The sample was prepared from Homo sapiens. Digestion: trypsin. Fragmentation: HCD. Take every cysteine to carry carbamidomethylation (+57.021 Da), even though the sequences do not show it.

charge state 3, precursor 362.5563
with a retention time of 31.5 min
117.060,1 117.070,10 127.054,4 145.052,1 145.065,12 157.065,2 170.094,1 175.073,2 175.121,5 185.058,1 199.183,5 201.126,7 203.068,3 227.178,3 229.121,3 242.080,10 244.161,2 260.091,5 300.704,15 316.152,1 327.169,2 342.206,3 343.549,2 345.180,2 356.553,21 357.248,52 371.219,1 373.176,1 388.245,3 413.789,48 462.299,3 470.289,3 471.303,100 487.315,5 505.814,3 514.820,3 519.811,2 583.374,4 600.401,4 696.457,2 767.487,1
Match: (+43.01)-TDLLRLRR [near certain, 98%]
Elemental formula: C45H84N18O13 | Theoretical neutral mass: 1084.6465 Da | Error: +0.5 ppm | Intensity explained: 76% | Source protein: DNA-dependent protein kinase catalytic subunit (PRKDC, P78527) | Location: 2723-2730
Identified fragments:
  175.12 y1
  600.40 y4
  300.70 y4²⁺
  357.25 y5²⁺
  413.79 y6²⁺
  471.30 y7²⁺
  260.09 b2
  373.18 b3
  583.37 y4-NH3
  696.46 y5-NH3
  462.30 y7-H2O²⁺
  242.08 b2-H2O
  345.18 a3
  356.55 p-H2O³⁺